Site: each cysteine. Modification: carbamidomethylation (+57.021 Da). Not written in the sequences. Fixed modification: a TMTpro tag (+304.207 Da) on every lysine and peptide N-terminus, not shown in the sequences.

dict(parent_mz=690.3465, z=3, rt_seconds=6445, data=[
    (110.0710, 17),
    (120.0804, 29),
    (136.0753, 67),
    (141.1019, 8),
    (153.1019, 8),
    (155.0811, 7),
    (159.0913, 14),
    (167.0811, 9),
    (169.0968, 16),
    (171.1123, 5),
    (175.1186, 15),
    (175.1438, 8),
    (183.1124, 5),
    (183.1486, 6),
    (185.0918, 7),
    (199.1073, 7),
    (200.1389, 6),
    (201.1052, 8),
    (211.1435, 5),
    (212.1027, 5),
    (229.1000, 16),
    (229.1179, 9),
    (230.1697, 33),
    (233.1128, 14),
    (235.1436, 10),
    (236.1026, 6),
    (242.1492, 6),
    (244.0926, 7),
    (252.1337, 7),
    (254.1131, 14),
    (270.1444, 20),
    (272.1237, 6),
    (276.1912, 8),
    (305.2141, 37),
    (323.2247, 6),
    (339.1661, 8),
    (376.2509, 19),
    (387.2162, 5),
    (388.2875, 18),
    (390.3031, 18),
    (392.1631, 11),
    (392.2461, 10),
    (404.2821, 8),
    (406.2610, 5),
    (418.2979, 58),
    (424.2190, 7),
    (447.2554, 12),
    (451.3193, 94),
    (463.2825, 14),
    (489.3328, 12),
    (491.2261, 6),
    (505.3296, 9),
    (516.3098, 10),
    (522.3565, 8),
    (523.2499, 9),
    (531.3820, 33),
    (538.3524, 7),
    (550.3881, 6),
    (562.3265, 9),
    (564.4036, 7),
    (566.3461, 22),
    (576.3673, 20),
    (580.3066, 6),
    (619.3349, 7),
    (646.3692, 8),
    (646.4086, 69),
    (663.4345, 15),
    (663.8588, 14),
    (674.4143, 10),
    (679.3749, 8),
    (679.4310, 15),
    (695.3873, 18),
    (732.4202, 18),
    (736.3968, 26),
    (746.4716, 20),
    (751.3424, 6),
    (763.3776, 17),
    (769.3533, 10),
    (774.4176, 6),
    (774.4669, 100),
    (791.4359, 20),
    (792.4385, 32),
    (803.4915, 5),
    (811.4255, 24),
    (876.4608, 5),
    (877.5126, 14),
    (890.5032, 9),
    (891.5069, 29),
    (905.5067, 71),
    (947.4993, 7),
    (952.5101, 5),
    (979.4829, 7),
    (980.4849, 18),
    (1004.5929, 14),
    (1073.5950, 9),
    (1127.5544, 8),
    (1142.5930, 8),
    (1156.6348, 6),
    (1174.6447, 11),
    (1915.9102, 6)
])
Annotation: 233.11 is y2 +VD, 418.30 is b1 +I, 531.38 is b2 +L, 646.41 is b3 +D, 774.47 is b4 +Q, 905.51 is b5 +M, 1073.60 is b7 +PA, 1174.64 is b8 +T, 1156.63 is b8-H2O, 390.30 is a1, 746.47 is a4, 877.51 is a5, 252.13 is internal-PAT-H2O, 254.11 is internal-PSS-H2O, 270.14 is internal-PAT, 272.12 is internal-PSS, 392.16 is internal-PMY, 136.08 is imm. Y, 305.21 is cleaved tag
Likeliest peptide: ILDQMPATPSSPMYVD
Confidence: confident, 99%
Not ruled out: none close
Elemental formula: C85[13C]7H146N18[15N]2O29S2; Calculated mass: 2068.0182 Da; Precursor mass error: -0.2 ppm; Explained intensity: 37%; Protein match: Dual specificity mitogen-activated protein kinase kinase 4 (Map2k4, P47809); Protein positions: 382-397; Species: Mus musculus; Neutral mass: 2068.018 Da

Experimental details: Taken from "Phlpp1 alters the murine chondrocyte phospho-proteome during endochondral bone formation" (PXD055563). Derived from Mus musculus. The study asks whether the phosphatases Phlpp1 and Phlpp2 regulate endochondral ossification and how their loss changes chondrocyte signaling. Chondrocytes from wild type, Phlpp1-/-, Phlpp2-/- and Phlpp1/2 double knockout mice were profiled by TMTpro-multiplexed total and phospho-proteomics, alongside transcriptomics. The sample: material: chondrocytes; extract: total protein (unenriched); fraction: 04. Protease for the digest: trypsin. Recorded on Orbitrap Fusion Lumos.